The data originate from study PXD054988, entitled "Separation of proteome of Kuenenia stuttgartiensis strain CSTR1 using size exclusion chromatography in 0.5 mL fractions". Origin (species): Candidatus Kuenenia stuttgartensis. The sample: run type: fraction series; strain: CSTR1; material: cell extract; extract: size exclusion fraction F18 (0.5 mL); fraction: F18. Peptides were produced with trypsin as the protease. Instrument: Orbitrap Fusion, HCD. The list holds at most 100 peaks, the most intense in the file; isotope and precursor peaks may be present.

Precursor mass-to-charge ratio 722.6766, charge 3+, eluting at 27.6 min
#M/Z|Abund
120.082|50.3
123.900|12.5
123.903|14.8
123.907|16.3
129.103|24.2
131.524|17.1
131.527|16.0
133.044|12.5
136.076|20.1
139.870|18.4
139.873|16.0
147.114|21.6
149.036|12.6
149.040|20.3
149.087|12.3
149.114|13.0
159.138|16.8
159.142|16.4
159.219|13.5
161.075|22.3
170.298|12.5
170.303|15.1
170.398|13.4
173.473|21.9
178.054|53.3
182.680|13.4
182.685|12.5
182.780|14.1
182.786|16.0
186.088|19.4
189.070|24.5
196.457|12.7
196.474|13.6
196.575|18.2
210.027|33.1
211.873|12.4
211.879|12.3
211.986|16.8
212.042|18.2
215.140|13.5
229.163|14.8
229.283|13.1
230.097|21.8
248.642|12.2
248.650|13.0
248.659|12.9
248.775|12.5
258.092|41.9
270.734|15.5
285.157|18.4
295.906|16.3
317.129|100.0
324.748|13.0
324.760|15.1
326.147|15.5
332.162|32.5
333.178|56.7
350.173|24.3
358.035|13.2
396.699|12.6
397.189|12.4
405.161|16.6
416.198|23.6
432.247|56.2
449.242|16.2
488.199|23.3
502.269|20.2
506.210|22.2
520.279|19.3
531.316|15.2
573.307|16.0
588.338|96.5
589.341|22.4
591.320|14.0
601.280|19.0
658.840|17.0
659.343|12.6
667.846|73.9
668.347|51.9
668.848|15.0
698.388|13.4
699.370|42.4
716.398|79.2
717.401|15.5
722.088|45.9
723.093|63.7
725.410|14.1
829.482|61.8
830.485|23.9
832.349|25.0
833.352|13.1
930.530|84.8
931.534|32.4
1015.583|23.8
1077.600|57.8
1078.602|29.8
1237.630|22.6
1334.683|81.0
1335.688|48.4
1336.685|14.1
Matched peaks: 147.114: y1+ +K; 333.178: y3+ +GE; 432.247: y4+ +V; 531.316: y5+ +V; 588.338: y6+ +G; 716.398: y7+ +Q; 829.482: y8+ +L; 930.530: y9+ +T; 1077.600: y10+ +F; 1237.630: y11+ +C(cam); 1334.683: y12+ +P; 667.846: y12++; 189.070: b2+ +GM; 317.129: b3+ +Q; 416.198: b4+ +V; 601.280: b6+ +GQ; 832.349: b8+ +C(cam)A; 129.103: y1-H2O+; 698.388: y7-H2O+; 699.370: y7-NH3+; 658.840: y12-H2O++; 161.075: a2+; 186.088: int(GQ); 215.140: int(TL); 230.097: int(PC(cam)-CO); 258.092: int(PC(cam)); 285.157: int(QVG); 405.161: int(PC(cam)F); 506.210: int(PC(cam)FT); 120.082: F immonium; 133.044: C(cam) immonium; 589.341: y6+ isotope; 659.343: y12-H2O++ isotope; 668.347: y12++ isotope; 668.848: y12++ 2nd isotope; 717.401: y7+ isotope; 830.485: y8+ isotope; 833.352: b8+ isotope; 931.534: y9+ isotope; 1078.602: y10+ isotope; 1335.688: y12+ isotope; 1336.685: y12+ 2nd isotope
Candidates:
1) GMQVGQC(cam)APC(cam)FTLQGVVGEK, confident
Chemical formula: C91H148N26O29S3
Calculated mass: 2165.0068 Da
Precursor mass error: +0.6 ppm
Backbone bonds with an ion: 15 of 19
Organism: Kuenenia stuttgartiensis
Order not fixed by the main ion series: G1-M2, G5-Q6, C7-A8, G18-E19